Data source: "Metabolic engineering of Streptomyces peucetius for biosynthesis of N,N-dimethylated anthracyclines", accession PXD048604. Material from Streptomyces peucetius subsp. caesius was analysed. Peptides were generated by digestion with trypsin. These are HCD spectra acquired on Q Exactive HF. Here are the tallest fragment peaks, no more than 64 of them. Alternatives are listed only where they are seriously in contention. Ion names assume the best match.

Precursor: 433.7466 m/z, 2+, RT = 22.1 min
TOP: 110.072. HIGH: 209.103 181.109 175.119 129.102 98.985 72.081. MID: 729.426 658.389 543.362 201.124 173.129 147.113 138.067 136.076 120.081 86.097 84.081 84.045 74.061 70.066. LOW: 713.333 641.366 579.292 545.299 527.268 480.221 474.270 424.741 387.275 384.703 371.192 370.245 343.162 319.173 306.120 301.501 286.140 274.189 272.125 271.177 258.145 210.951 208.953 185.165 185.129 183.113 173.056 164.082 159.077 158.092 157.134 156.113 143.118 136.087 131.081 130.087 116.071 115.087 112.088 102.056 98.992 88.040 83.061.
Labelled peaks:
- 72.081: V immonium
- 86.097: L/I immonium
- 88.040: D immonium
- 110.072: H immonium
- 112.088: R-NH3 immonium
- 158.092: y1-NH3
- 173.056: internal-DG
- 175.119: y1
- 181.109: a2
- 209.103: b2
- 271.177: y2-NH3
- 272.125: internal-DGV
- 306.120: b3-H2O
- 343.162: internal-ADGV
- 370.245: y3-NH3
- 371.192: internal-DGVV
- 387.275: y3
- 424.741: precursor-H2O++
- 480.221: b5
- 543.362: y5
- 579.292: b6
- 641.366: y6-NH3
- 658.389: y6
- 729.426: y7
Best hit: HADGVVLR (prob. 0.99)
Chemical formula: C37H63N13O11
Calculated mass: 865.4770 Da
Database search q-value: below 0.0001
Protein: Amidase (OGH68_12845, A0ABY6I5K7)
Protein positions: 441-448
Residues the ladder does not order: G4-V5